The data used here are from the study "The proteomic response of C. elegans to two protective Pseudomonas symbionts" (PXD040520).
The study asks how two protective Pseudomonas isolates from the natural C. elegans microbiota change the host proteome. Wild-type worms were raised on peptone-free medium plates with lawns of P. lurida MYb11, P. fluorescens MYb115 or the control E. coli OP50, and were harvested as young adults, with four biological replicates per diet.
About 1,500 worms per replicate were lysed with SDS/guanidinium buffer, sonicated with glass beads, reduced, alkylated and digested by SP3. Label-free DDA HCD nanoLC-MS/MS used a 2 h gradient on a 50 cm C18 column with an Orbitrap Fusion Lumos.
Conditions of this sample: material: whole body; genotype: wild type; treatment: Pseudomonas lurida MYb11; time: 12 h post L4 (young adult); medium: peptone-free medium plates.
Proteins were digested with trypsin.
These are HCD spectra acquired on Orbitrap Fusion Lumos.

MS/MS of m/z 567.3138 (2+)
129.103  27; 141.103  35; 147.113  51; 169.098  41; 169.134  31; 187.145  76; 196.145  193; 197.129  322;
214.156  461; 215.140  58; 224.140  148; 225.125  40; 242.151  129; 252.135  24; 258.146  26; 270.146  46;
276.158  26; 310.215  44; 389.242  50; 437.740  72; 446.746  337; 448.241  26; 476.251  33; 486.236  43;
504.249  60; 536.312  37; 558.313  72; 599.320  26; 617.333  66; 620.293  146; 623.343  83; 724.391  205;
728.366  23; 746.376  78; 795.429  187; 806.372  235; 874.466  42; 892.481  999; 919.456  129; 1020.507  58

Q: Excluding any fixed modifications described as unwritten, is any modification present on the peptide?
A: Nope.

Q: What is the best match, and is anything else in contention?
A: QLPATSFLEK
How sure: confident, 99%

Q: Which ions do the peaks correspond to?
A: y1 = 147.11 | y2 = 276.16 | y3 = 389.24 | y4 = 536.31 | y5 = 623.34 | y6 = 724.39 | y7 = 795.43 | y8 = 892.48 | y8^2 = 446.75 | b2 = 242.15 | y1-H2O = 129.10 | y2-H2O = 258.15 | y8-H2O = 874.47 | y8-H2O^2 = 437.74 | b2-H2O = 224.14 | b2-NH3 = 225.13 | b7-NH3 = 728.37 | a2 = 214.16 | prec-H2O^2 = 558.31 | internal PA-CO = 141.10 | internal PA = 169.10 | internal PAT-H2O = 252.14 | internal PAT = 270.15 | internal PATSF = 504.25 | internal PATSFL = 617.33

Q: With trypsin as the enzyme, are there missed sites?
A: None were missed.

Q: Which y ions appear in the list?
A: y1, y2, y3, y4, y5, y6, y7 and y8.

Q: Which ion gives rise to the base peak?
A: The ion y8 accounts for m/z 892.481: the last 8 residues (PATSFLEK), charge 1+.